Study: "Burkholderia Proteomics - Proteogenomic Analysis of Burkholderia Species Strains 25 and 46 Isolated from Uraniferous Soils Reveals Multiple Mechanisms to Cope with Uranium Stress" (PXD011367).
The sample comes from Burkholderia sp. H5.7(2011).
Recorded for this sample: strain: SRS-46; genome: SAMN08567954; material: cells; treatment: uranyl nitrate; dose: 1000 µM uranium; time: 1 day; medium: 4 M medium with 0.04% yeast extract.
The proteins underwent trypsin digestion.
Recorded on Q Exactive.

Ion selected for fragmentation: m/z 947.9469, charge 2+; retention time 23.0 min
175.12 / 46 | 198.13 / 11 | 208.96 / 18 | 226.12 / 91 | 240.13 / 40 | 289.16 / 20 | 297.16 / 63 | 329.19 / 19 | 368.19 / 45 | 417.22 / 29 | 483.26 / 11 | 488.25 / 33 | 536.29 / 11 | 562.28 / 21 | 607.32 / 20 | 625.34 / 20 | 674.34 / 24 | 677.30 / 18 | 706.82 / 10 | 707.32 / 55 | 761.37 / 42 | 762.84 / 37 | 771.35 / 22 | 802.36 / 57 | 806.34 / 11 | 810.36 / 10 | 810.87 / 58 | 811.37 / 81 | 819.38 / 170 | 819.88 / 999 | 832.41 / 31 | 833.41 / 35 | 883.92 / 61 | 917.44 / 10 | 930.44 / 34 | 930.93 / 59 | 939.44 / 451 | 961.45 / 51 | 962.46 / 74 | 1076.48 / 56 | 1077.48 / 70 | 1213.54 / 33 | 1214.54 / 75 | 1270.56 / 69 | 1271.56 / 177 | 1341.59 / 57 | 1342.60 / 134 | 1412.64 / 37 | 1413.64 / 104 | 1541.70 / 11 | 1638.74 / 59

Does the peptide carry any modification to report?
No, there is none to report.

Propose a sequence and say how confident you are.
EKPQAAGHDEASWAQNR
Reliability: confident

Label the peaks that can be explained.
precursor-NH3++ 939.44
y15++ 819.38
y15-NH3++ isotope 811.37
y9 isotope 1077.48
y11 1270.56
int. PQA 297.16
y15-NH3++ 810.87
y12 1341.59
y9 1076.48
y8 961.45
y1 175.12
int. PQAA 368.19
y6 761.37
b2-H2O 240.13
y13 1412.64
y10 1213.54
y4 488.25
y7 832.41
y3 417.22
y5 674.34
int. PQAAGH 562.28
y2 289.16
b6 625.34
b6-H2O 607.32
b5-H2O 536.29
b4 483.26
y13++ 706.82
y15-H2O++ 810.36

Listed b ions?
b4 and b6.

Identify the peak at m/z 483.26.
Peak m/z 483.26 -> b4: the first 4 residues (EKPQ), charge 1+.

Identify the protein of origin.
Peptidoglycan-associated lipoprotein (pal, A0A125EMI3, Burkholderia ubonensis), residues 145 to 161.